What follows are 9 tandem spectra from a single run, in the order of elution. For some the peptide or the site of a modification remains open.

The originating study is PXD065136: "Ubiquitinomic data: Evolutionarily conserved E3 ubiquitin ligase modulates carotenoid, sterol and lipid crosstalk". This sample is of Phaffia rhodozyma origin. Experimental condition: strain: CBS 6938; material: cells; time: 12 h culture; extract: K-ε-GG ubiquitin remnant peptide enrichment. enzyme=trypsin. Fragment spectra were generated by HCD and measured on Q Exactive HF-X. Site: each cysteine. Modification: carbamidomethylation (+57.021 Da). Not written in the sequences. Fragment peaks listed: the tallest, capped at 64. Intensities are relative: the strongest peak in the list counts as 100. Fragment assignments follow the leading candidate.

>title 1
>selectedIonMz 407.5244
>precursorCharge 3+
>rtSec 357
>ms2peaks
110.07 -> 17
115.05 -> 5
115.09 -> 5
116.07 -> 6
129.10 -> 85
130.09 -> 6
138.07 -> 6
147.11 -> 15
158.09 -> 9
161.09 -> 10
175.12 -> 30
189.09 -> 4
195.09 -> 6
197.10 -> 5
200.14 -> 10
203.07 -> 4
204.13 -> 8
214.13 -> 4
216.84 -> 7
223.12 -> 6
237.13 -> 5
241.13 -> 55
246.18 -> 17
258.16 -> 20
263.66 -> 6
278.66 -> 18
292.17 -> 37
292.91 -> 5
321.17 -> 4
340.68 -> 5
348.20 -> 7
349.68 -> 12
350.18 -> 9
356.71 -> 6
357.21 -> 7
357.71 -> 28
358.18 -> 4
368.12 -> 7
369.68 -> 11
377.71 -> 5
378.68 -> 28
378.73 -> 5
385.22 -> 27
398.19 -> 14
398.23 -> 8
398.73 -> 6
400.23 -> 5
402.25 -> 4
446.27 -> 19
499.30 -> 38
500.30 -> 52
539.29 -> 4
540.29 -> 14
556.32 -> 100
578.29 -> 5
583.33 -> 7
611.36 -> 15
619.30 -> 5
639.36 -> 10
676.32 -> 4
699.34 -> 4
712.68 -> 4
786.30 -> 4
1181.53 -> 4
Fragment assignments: 129.10 -> y1-H2O+; 110.07 -> immonium H; 246.18 -> y2+; 147.11 -> y1+; 161.09 -> a2+; 350.18 -> y6++; 130.09 -> y1-NH3+; 699.34 -> y6+; 189.09 -> b2+
Candidates:
  TSSASSHSNDVK isolated at M+1 75%

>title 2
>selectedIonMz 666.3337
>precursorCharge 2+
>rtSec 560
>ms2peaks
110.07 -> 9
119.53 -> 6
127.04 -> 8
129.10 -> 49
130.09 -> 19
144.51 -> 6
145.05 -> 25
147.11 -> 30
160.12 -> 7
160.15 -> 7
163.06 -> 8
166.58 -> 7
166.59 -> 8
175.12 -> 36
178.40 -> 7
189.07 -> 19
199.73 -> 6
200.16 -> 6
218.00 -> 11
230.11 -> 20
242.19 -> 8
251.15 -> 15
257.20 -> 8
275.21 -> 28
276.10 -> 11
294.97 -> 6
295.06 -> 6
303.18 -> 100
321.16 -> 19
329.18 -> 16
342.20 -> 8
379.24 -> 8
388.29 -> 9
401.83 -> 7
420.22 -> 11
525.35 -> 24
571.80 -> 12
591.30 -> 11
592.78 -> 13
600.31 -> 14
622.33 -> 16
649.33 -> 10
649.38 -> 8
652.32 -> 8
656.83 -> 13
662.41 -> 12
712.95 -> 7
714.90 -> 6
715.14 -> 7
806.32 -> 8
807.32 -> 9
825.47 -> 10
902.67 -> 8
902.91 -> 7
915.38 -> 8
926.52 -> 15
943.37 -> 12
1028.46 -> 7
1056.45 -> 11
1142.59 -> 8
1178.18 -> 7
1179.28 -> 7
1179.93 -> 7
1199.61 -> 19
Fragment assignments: 129.10 -> y1-H2O+; 147.11 -> y1+; 275.21 -> y2+; 525.35 -> y4+; 189.07 -> b2+; 130.09 -> y1-NH3+; 1199.61 -> y10+; 926.52 -> y7+; 600.31 -> y10++; 656.83 -> precursor-H2O++; 592.78 -> b10++; 662.41 -> y5+; 571.80 -> y9++; 943.37 -> b8+; 1056.45 -> b9+; 591.30 -> y10-H2O++; 276.10 -> b3+; 825.47 -> y6+; 388.29 -> y3+; 110.07 -> immonium H; 807.32 -> b7+ M+1; 379.24 -> int. HLK; 806.32 -> b7+; 915.38 -> a8+; 257.20 -> y2-H2O+; 1142.59 -> y9+; 1028.46 -> a9+
Candidates:
  MGSETYHHLKK isolated at M+1 99%

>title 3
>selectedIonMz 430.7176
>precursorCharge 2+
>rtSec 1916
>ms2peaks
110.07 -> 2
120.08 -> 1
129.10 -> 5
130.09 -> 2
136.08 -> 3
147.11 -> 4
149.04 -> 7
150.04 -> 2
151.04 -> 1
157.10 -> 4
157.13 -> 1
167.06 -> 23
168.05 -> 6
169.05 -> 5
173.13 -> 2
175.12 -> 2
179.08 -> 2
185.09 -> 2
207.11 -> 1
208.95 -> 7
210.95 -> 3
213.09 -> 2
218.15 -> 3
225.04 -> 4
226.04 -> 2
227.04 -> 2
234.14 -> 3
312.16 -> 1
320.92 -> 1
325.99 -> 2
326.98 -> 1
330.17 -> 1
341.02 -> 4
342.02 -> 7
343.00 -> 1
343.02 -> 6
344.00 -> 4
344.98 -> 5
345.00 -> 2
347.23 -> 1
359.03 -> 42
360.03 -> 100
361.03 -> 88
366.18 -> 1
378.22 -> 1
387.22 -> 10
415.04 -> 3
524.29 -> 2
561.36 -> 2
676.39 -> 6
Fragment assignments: nothing assigned
Candidates: not identified

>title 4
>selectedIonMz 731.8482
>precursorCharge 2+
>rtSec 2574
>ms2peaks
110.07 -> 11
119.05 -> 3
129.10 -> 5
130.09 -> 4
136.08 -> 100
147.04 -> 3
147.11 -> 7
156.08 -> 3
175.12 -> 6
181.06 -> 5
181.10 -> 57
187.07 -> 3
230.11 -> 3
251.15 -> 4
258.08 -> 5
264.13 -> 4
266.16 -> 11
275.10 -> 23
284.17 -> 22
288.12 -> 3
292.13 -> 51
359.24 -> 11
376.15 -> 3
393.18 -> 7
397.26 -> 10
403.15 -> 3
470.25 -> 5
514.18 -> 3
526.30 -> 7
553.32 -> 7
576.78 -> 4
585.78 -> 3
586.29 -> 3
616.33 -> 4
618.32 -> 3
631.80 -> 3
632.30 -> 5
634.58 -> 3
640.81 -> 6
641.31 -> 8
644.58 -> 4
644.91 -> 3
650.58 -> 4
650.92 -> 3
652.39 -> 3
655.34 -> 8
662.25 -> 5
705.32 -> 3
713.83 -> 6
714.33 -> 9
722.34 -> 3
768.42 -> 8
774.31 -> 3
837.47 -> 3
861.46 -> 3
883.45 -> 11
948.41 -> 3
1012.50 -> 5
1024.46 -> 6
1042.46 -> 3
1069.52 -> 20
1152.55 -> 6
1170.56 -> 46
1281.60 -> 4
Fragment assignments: 136.08 -> immonium Y; 292.13 -> b2+; 1170.56 -> y10+; 275.10 -> b2-NH3+; 284.17 -> y2+; 1069.52 -> y9+; 883.45 -> y7+; 110.07 -> immonium H; 266.16 -> y2-H2O+; 397.26 -> y3+; 768.42 -> y6+; 655.34 -> y5+; 641.31 -> y11-NH3++; 526.30 -> y4+; 393.18 -> b3+; 147.11 -> y1+; 640.81 -> y11-H2O++; 1152.55 -> y10-H2O+; 129.10 -> y1-H2O+; 1012.50 -> y8+; 130.09 -> y1-NH3+; 1281.60 -> y11-NH3+; 576.78 -> y10-H2O++; 264.13 -> a2+; 251.15 -> int. LH; 288.12 -> int. TGE; 376.15 -> b3-NH3+; 187.07 -> int. GE; 230.11 -> int. QT; 586.29 -> y10++ M+1; 585.78 -> y10++; 403.15 -> int. TGED; 722.34 -> precursor-H2O++
Candidates:
  YQTGEDLEELHK isolated at M+1 99%

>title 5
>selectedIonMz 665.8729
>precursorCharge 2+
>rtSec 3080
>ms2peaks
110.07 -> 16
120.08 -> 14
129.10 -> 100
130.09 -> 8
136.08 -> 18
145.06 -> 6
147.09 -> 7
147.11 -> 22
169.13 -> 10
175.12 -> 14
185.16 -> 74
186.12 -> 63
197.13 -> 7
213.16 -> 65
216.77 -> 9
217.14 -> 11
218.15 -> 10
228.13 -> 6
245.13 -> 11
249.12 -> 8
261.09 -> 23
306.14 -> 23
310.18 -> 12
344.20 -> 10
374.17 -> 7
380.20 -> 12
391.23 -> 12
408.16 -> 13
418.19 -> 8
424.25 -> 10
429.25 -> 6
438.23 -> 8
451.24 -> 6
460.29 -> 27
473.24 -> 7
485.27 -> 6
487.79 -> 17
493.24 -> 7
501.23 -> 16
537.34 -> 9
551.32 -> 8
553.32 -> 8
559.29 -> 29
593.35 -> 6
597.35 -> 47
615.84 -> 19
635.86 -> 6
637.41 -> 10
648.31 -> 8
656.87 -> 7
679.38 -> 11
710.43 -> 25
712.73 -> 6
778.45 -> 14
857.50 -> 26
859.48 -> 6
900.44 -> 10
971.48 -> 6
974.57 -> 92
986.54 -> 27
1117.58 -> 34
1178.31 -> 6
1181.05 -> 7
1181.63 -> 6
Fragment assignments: 129.10 -> y1-H2O+; 185.16 -> a2+; 213.16 -> b2+; 597.35 -> y4+; 1117.58 -> y8+; 559.29 -> y8++; 986.54 -> y7+; 460.29 -> y3+; 857.50 -> y6+; 710.43 -> y5+; 261.09 -> int. ME; 147.11 -> y1+; 615.84 -> y9++; 110.07 -> immonium H; 120.08 -> immonium F; 408.16 -> int. MEF; 380.20 -> int. HK[GG]; 217.14 -> int. LM-CO; 245.13 -> int. LM; 344.20 -> b3+; 218.15 -> y2+; 130.09 -> y1-NH3+; 374.17 -> int. LME; 473.24 -> b4+; 451.24 -> int. HK[GG]A; 429.25 -> y6++
Candidates:
  VLMEFIHK[GG]AK isolated at M+1 99%

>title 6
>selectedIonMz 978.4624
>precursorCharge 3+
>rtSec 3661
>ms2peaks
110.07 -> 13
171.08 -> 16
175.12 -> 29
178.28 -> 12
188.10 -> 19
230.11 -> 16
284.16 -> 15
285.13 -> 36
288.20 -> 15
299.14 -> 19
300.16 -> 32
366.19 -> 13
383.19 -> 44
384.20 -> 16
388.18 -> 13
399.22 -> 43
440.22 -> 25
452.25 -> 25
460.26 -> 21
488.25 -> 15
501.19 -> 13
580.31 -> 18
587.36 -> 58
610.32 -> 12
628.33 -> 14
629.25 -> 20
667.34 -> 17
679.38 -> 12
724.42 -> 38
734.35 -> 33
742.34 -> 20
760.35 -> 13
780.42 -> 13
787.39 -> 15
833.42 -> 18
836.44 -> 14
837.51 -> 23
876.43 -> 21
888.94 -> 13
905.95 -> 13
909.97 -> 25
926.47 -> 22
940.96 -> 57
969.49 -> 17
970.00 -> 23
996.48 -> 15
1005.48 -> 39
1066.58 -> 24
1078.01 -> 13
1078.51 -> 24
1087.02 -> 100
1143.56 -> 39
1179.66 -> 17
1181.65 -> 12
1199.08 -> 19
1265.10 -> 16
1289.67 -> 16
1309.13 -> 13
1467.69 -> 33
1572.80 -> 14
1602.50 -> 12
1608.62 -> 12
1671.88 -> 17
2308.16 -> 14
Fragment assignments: 1087.02 -> y17++; 587.36 -> y4+; 940.96 -> y15++; 1143.56 -> y18++; 1005.48 -> y16++; 724.42 -> y5+; 175.12 -> y1+; 1078.51 -> y17-NH3++; 1066.58 -> y8+; 837.51 -> y6+; 742.34 -> b8-H2O+; 629.25 -> b7-H2O+; 299.14 -> b4-H2O+; 1199.08 -> y19-NH3++; 833.42 -> y13++; 1179.66 -> y9+; 1265.10 -> y20++; 230.11 -> b3+; 288.20 -> y2+; 996.48 -> y16-H2O++; 888.94 -> y14-NH3++; 110.07 -> immonium H; 1078.01 -> y17-H2O++; 501.19 -> b6-H2O+; 760.35 -> b8+; 1608.62 -> b15-NH3+
Candidates:
  AGTSSDQIYESQNDEQLNDLHGK[GG]LR isolated at M+1 99%

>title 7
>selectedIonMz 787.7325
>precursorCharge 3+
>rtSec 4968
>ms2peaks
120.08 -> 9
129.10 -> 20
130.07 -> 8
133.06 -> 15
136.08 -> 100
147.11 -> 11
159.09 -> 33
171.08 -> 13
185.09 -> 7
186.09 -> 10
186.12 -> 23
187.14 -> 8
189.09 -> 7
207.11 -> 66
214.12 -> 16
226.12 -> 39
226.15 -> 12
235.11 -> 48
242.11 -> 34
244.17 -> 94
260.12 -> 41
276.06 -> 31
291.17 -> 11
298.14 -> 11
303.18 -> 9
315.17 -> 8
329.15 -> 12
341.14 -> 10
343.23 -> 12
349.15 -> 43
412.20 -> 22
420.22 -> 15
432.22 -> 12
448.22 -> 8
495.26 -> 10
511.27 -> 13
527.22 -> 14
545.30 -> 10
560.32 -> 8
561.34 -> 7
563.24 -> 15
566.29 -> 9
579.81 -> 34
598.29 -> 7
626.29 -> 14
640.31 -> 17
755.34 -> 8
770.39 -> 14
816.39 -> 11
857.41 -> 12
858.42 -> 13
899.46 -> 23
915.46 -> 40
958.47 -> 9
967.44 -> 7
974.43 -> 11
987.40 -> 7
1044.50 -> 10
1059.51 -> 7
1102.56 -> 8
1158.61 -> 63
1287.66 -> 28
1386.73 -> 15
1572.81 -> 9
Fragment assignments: 136.08 -> immonium Y; 244.17 -> y2+; 207.11 -> a2+; 1158.61 -> y9+; 235.11 -> b2+; 349.15 -> b3+; 226.12 -> int. PQ; 579.81 -> y9++; 159.09 -> immonium W; 1287.66 -> y10+; 899.46 -> y14++; 186.12 -> int. NV-CO; 412.20 -> int. PQW; 129.10 -> y1-H2O+; 640.31 -> int. PQWVE; 214.12 -> int. NV; 1386.73 -> y11+; 420.22 -> a4+; 563.24 -> b5+; 527.22 -> int. DPQW; 511.27 -> int. PQWV; 226.15 -> y2-H2O+; 329.15 -> int. NVD; 343.23 -> y3+; 147.11 -> y1+; 974.43 -> b8+; 816.39 -> int. PEEK[GG]AF; 341.14 -> int. DPQ; 186.09 -> int. AN; 120.08 -> immonium F; 1572.81 -> y12+; 448.22 -> b4+; 560.32 -> int. K[GG]AFV; 561.34 -> y5+
Candidates:
  YANVDPQWVEPEEK[GG]AFVPK isolated at M+1 90%

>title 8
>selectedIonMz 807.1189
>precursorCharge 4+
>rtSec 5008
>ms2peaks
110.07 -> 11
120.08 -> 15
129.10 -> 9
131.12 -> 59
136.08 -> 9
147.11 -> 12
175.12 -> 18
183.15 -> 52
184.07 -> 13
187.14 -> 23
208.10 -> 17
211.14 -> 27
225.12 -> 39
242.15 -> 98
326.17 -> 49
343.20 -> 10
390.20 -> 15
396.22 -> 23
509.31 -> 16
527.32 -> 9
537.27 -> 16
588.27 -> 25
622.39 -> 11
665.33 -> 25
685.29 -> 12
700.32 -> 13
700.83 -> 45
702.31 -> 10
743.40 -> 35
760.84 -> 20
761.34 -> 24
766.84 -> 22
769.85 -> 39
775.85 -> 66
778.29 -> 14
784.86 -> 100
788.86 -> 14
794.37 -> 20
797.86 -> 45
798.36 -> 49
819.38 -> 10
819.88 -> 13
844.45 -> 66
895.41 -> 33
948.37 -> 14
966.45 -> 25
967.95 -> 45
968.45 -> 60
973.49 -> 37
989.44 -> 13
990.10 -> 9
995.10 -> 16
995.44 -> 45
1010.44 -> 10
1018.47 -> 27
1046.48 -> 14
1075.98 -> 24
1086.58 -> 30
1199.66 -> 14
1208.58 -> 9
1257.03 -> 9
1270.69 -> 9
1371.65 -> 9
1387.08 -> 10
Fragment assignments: 242.15 -> b2+; 968.45 -> y17++ M+1; 326.17 -> int. PLD; 967.95 -> y17++; 995.44 -> y26+++ M+1; 225.12 -> b2-NH3+; 895.41 -> y9+; 1018.47 -> y18++; 665.33 -> y7+; 588.27 -> int. PLDFD; 966.45 -> y10+; 1075.98 -> y19++; 761.34 -> y20+++; 794.37 -> y8+; 537.27 -> y5+; 995.10 -> y26+++; 120.08 -> immonium F; 390.20 -> y4+; 819.88 -> y14++ M+1; 147.11 -> y1+; 110.07 -> immonium H; 702.31 -> int. PLDFDN; 1387.08 -> y24++; 819.38 -> y14++; 1371.65 -> y12+; 1208.58 -> y11+; 129.10 -> y1-H2O+; 136.08 -> immonium Y
Candidates:
  LQPLDFDNMDTPAEHEYK[GG]ATEGAFGGEK isolated at M+1 99%

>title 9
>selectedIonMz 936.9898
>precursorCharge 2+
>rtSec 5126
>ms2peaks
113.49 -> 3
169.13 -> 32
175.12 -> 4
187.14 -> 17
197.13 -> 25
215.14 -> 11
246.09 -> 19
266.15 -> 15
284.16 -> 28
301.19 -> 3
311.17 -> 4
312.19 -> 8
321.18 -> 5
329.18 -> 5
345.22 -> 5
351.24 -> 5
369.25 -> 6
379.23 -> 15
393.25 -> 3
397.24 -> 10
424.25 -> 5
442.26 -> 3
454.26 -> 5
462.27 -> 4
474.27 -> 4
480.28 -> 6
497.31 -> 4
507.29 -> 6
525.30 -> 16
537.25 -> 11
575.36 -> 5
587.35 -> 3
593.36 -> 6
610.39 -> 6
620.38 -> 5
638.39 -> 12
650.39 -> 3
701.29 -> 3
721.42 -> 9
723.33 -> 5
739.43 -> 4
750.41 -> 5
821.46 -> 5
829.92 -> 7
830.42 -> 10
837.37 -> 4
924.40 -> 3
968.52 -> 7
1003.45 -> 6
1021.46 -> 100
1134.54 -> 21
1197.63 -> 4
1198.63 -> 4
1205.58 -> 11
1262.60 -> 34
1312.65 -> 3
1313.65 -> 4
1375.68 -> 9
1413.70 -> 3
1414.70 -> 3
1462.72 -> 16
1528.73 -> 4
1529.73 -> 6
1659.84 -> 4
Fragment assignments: 1021.46 -> y9+; 1262.60 -> y12+; 284.16 -> int. PVS; 197.13 -> b2-H2O+; 1134.54 -> y10+; 187.14 -> a2+; 525.30 -> int. PVSLGA; 1462.72 -> y14+; 266.15 -> int. PVS-H2O; 537.25 -> y5+; 215.14 -> b2+; 1205.58 -> y11+; 830.42 -> y16++ M+1; 397.24 -> int. LPVS; 721.42 -> b8-H2O+; 1375.68 -> y13+; 312.19 -> b3+; 829.92 -> y16++; 480.28 -> b5-H2O+; 593.36 -> b6-H2O+; 1003.45 -> y9-H2O+; 454.26 -> int. PVSLG; 321.18 -> y3+; 723.33 -> y6+; 329.18 -> int. SLGA; 837.37 -> y7+; 739.43 -> b8+; 924.40 -> y8+; 393.25 -> b4-H2O+; 701.29 -> int. PSNWSE; 650.39 -> b7-H2O+
Candidates:
  TLPVSLGALPSNWSESSK 99%